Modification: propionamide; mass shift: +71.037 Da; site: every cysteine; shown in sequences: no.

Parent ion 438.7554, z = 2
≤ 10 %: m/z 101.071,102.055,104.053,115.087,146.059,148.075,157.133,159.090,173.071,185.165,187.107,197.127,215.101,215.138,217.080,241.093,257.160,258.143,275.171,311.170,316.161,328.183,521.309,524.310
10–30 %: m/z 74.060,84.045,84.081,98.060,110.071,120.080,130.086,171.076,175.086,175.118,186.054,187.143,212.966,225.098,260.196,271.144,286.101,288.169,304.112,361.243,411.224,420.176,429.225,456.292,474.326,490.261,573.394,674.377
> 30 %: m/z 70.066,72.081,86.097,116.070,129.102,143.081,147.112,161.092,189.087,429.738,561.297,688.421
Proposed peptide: STDVLTIK
How sure: 99%
Modifications: none; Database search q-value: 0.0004; From protein: Small ribosomal subunit protein mS35 (MRPS35, Q2YDF6); Position in protein: 203-210; Taxon: Bos taurus; Order not fixed by the main ion series: S1-T2
Peak identities:
y1 +K: 147.11
y2 +I: 260.20
y3 +T: 361.24
y4 +L: 474.33
y5 +V: 573.39
y6 +D: 688.42
b2 +ST: 189.09
b3 +D: 304.11
y1-H2O: 129.10
y1-NH3: 130.09
b2-H2O: 171.08
b3-H2O: 286.10
a2: 161.09
int DVL: 328.18
V immonium: 72.08
T immonium: 74.06
K-NH3 immonium: 84.08
L/I immonium: 86.10

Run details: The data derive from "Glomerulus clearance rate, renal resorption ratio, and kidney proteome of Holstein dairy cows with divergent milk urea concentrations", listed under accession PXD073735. The material is from Bos taurus. The sample: strain: German Holstein; material: kidney cortex and medulla; medium: total mixed ration, 15% crude protein. Proteins were proteolysed with trypsin. The peptides were measured on Q Exactive HF.